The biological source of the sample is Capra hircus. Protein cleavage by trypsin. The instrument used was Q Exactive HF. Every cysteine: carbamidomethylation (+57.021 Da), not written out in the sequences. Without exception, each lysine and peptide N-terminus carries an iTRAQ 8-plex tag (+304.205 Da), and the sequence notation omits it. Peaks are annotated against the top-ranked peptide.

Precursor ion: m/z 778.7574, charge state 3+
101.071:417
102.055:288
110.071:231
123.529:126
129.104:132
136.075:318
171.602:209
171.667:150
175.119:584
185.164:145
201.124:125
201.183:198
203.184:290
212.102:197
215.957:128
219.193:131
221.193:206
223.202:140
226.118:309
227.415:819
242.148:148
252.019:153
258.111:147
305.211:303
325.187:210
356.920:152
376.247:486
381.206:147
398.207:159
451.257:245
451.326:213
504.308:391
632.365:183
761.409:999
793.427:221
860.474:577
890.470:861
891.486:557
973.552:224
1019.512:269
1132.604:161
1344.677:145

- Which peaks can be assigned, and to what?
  [(175.119, "y1 +R"), (793.427, "y6"), (890.470, "y7 +P"), (1019.512, "y8 +E"), (1132.604, "y9 +L"), (376.247, "b1 +A"), (504.308, "b2 +Q"), (632.365, "b3 +Q"), (761.409, "b4 +E"), (860.474, "b5 +V"), (973.552, "b6 +L"), (1344.677, "y11-NH3"), (226.118, "int. PQ"), (242.148, "int. LQ"), (325.187, "int. PQV"), (101.071, "immonium Q"), (102.055, "immonium E"), (136.075, "immonium Y"), (305.211, "whole tag")]

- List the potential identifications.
  AQQEVLQTLEPQVDYLR (99%)

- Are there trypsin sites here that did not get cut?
  The peptide contains none.

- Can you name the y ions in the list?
  y1, y6, y7, y8 and y9.

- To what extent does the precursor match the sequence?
  The error is -1.3 ppm, given a calculated m/z of 778.7584.

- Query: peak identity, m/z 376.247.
  Ion: b1. m/z: 376.247. Corresponds to the first residue (A), charge 1+.